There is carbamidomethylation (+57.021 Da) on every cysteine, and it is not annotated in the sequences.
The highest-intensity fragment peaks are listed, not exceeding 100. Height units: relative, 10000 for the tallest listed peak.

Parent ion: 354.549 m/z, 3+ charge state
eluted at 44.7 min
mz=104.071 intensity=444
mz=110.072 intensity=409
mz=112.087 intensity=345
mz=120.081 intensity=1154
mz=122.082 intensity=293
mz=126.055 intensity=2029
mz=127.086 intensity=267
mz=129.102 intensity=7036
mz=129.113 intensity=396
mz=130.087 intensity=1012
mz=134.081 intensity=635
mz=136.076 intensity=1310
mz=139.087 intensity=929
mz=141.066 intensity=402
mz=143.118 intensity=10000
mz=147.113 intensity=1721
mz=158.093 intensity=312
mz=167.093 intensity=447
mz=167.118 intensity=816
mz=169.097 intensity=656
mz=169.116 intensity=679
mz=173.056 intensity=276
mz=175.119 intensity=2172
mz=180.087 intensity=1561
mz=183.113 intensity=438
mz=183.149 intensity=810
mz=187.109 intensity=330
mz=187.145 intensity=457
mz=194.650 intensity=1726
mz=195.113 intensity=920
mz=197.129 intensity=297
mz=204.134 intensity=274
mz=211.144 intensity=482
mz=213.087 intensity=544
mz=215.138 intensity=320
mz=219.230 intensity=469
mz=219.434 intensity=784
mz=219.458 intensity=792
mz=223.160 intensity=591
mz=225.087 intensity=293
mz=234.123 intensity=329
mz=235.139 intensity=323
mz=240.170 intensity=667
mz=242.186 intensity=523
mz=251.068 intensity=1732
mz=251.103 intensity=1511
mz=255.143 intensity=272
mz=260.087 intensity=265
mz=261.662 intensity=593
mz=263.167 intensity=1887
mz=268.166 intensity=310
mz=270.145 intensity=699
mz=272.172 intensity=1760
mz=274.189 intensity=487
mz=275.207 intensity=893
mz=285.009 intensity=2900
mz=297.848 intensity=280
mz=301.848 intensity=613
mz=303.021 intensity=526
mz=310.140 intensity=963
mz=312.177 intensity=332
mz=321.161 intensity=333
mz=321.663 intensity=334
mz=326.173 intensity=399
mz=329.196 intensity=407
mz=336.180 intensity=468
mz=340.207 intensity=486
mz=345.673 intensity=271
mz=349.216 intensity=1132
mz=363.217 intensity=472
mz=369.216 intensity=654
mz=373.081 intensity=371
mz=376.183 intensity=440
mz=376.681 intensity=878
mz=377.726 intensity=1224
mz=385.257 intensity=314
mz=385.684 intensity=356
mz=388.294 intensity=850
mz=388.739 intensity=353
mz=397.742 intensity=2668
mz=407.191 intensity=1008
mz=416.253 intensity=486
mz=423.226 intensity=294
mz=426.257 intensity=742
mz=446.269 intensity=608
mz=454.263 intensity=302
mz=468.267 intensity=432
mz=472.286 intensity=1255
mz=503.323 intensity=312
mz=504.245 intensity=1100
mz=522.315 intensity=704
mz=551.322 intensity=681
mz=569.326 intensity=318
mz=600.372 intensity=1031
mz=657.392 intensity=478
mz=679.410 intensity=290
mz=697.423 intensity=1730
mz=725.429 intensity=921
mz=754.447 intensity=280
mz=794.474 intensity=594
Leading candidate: unidentified
Precursor neutral mass: 1060.625 Da

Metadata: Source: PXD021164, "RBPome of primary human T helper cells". Origin (species): Homo sapiens. The study maps RNA-binding proteins (the RBPome) of primary T helper cells by UV crosslinking followed by oligo-dT RNA interactome capture and orthogonal organic phase separation. This human RNA interactome capture subset compares UV-crosslinked with non-crosslinked CD4+ T cell blasts cultured under TH0 conditions from separate donors, plus one induced regulatory T cell sample. The sample was digested using trypsin. The instrument in this experiment was Q Exactive HF; ions were fragmented by HCD.